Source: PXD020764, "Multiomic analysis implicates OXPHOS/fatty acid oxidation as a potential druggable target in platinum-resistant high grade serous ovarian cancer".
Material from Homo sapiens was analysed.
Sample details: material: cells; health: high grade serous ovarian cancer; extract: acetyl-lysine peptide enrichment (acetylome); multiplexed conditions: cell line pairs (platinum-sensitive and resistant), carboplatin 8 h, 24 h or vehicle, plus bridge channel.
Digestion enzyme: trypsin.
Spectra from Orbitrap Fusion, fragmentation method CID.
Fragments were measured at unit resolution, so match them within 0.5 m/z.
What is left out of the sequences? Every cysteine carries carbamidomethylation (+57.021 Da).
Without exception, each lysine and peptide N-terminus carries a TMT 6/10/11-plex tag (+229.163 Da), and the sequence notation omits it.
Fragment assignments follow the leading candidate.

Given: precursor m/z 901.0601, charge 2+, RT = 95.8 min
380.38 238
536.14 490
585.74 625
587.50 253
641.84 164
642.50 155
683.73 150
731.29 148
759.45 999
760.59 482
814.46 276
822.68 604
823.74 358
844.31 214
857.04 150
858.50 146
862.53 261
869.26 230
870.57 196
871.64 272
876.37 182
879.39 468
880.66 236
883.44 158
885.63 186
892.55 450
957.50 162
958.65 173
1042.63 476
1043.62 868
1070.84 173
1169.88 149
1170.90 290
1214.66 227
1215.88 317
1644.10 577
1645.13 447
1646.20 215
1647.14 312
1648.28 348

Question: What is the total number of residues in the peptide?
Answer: 12 residues long.

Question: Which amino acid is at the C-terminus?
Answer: R = arginine.

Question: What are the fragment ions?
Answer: y6 at 731.29, y7 at 844.31, y9 at 1042.63, y11 at 1214.66, b1 at 587.50, b3 at 759.45, b4 at 858.50, b5 at 957.50, b6 at 1070.84, b6++ at 536.14, b7 at 1169.88, b7++ at 585.74, b8++ at 641.84, b3 isotope at 760.59

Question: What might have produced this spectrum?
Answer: KGDVVIVLTGWR (prob. 99%)

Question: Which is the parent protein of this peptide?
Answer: Pyruvate kinase PKM (PKM, P14618), residues 505 to 516.

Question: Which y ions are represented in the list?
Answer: y6, y7, y9 and y11.

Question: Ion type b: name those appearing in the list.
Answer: b1, b3, b4, b5, b6, b7 and b8.